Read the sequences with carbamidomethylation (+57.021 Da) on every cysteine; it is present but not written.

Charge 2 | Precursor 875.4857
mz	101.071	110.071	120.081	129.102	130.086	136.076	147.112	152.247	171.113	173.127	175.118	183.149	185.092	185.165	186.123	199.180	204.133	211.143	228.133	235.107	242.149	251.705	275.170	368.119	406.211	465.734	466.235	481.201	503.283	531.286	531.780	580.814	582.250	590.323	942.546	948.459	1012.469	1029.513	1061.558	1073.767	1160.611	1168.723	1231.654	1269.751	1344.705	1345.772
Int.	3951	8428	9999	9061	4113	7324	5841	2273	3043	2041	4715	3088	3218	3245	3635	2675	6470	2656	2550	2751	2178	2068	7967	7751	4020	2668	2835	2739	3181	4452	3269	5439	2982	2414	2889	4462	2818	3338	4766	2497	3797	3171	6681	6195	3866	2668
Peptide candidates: {"REEGIYSILVALMAGK": 0.90}
Modified residues: none
Chemical formula: C78H132N20O23S
Bond coverage: 8 of 15
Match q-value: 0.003
Protein: Copper-transporting ATPase 1 (ATP7A, Q04656)
Residues: 512-527
Neutral mass: 1748.957 Da
Marked peaks: 129.102 y1-H2O | 275.170 y3 | 136.076 immonium Y | 1231.654 b11 | 204.133 y2 | 147.112 y1 | 580.814 b10²⁺ | 1061.558 b9 | 948.459 b8 | 531.286 b9²⁺ | 130.086 y1-NH3 | 406.211 y4 | 1160.611 b10 | 186.123 y2-H2O | 466.235 b8-NH3²⁺ | 465.734 b8-H2O²⁺ | 590.323 y6

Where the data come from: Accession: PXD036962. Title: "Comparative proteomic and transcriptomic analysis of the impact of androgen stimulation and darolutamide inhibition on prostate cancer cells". The sample is from Homo sapiens. Conditions of this sample: strain: VCaP; material: prostate cancer cell line. The peptides result from digestion with trypsin. Fragmentation: HCD; instrument: Q Exactive Plus.